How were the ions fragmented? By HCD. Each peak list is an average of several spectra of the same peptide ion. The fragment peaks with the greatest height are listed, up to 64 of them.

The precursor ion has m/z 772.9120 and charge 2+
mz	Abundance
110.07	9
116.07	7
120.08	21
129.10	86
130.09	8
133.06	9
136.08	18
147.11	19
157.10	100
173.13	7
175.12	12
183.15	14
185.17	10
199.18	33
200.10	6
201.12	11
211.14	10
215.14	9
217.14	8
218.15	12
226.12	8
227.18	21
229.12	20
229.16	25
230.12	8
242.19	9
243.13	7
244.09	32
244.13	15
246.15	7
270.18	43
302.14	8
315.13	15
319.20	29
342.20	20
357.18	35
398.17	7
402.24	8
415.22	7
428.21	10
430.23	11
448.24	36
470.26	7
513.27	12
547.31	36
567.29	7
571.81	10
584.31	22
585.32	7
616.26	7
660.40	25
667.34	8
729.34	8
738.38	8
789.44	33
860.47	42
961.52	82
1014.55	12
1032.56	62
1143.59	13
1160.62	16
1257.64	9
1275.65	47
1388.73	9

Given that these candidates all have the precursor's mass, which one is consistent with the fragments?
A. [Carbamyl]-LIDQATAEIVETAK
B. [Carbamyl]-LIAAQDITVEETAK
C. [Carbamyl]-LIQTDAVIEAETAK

A ([Carbamyl]-LIDQATAEIVETAK).

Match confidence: almost certain, 99%
Fragment annotation: 157.10 [b1]; 129.10 [a1]; 961.52 [y9]; 1032.56 [y10]; 1275.65 [y12]; 270.18 [b2]; 860.47 [y8]; 448.24 [y4]; 547.31 [y5]; 357.18 [int(IDQ)]; 789.44 [y7]; 244.09 [int(DQ)]; 319.20 [y3]; 660.40 [y6]; 584.31 [b5]; 342.20 [int(EIV)]; 229.12 [int(ID)]; 147.11 [y1]; 1160.62 [y11]; 244.13 [int(ATA)]; 315.13 [int(DQA)]; 1143.59 [y11-NH3]; 1014.55 [y10-H2O]; 218.15 [y2]; 513.27 [b4]; 201.12 [y2-NH3]; 430.23 [y4-H2O]; 428.21 [int(IDQA)]; 571.81 [y11-H2O 2+]; 1257.64 [y12-H2O]; 242.19 [a2]; 215.14 [int(EI-CO)]; 1388.73 [y13]; 130.09 [y1-NH3]; 226.12 [int(ATA-H2O)]; 738.38 [b7-H2O]; 302.14 [int(TAE)]; 667.34 [b6-H2O]; 585.32 [b5 isotope]; 415.22 [int(TAEI)]; 243.13 [int(EI)]; 200.10 [int(QA)]